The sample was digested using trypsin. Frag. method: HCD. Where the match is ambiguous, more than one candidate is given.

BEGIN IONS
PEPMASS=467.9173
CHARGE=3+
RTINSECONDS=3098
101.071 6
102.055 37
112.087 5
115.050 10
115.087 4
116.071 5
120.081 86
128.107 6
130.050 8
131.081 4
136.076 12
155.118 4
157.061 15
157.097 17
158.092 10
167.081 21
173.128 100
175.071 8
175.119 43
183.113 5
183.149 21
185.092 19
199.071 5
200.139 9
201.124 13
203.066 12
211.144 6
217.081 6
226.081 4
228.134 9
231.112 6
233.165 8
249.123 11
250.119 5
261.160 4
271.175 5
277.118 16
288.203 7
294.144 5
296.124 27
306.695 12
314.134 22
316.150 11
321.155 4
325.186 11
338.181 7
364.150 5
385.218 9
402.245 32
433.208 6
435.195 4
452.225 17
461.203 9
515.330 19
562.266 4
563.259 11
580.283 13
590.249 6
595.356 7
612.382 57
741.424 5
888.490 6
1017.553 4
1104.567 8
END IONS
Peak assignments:
- E immonium, 102.055
- R-NH3 immonium, 112.087
- F immonium, 120.081
- internal PS-CO, 157.097
- y1-NH3, 158.092
- internal PS-H2O, 167.081
- a2, 173.128
- y1, 175.119
- b2-H2O, 183.113
- internal LP-CO, 183.149
- internal PS, 185.092
- internal SE-H2O, 199.071
- internal IN-CO, 200.139
- b2, 201.124
- internal LP, 211.144
- internal SE, 217.081
- internal IN, 228.134
- internal EF-CO, 249.123
- y2-NH3, 271.175
- internal EF, 277.118
- y2, 288.203
- internal PSE-H2O, 296.124
- y5 2+, 306.695
- internal PSE, 314.134
- internal PIN, 325.186
- internal SEF, 364.150
- y3-NH3, 385.218
- y3, 402.245
- internal PSEF, 461.203
- y4, 515.330
- internal PSEFE, 590.249
- y5-NH3, 595.356
- y5, 612.382
- y6, 741.424
- y7, 888.490
- y9, 1104.567
ID: SLPSEFEPINLR 0.99
Mods: none
Molecular formula: C63H100N16O20
Monoisotopic mass: 1400.7300 Da
Mass error: +0.1 ppm
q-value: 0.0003
Order taken from the database: S1-L2, S4-E5